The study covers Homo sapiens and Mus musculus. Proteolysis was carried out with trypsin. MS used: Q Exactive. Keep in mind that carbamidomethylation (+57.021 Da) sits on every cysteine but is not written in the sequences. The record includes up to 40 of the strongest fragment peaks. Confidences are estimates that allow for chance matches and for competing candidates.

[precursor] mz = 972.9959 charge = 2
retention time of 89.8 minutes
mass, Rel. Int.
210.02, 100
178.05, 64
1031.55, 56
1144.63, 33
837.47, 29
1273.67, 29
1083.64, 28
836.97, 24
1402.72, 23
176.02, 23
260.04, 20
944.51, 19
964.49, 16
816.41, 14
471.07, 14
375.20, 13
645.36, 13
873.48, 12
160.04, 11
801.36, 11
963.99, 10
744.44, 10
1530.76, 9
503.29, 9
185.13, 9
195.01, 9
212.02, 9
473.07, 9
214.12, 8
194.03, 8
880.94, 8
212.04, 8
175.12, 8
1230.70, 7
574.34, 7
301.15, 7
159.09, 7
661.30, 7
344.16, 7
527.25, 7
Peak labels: 175.12 [y1] | 375.20 [y3] | 503.29 [y4] | 574.34 [y5] | 645.36 [y6] | 744.44 [y7] | 873.48 [y8] | 944.51 [y9] | 1031.55 [y10] | 1144.63 [y11] | 1273.67 [y12] | 1402.72 [y13] | 1530.76 [y14] | 816.41 [y15^2] | 880.94 [y16^2] | 185.13 [b2] | 801.36 [b7] | 963.99 [p-H2O^2] | 964.49 [p-NH3^2]
Possible peptides:
* LAETQEEISAEVAAKAER: 0.99
Modified residues: none | Precursor mass error: -1.4 ppm | Explained intensity: 43% | Backbone bonds with an ion: 15 of 17 | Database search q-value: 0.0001